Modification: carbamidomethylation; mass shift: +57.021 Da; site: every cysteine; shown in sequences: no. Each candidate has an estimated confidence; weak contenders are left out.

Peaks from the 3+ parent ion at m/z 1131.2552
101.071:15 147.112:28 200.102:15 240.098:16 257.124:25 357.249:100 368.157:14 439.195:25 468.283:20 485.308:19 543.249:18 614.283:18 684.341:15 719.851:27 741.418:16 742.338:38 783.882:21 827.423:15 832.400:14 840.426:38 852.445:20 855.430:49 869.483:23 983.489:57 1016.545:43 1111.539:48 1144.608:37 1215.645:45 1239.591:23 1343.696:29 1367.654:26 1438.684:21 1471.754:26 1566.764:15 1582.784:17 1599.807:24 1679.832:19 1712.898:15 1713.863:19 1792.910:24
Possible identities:
* RQEEAQLQQQQAQLLQQQAQFQQQQPLK | 99%
PTMs: none
Chemical formula: C144H235N47O48
Bond coverage: 22 of 27
Precursor neutral mass: 3390.744 Da
Residues the ladder does not order: R1-E4, P26-L27
Annotation: 357.249 = y3, 983.489 = b8, 855.430 = b7, 1111.539 = b9, 1215.645 = y10, 1016.545 = y8, 742.338 = b6, 840.426 = b14²⁺, 1144.608 = y9, 1343.696 = y11, 147.112 = y1, 719.851 = b12²⁺, 1367.654 = b11, 1471.754 = y12, 257.124 = internal-QQ, 1792.910 = b15, 1599.807 = y13, 1239.591 = b10, 869.483 = y7, 1438.684 = b12, 783.882 = b13²⁺, 852.445 = y7-NH3, 468.283 = y4-NH3, 485.308 = y4, 1679.832 = b14, 614.283 = b5, 543.249 = b4, 1582.784 = y13-NH3, 741.418 = y6, 101.071 = Q immonium, 1566.764 = b13, 1712.898 = y14, 200.102 = internal-AQ, 684.341 = b11²⁺

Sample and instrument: Digestion: trypsin. Peptide fragmentation: HCD.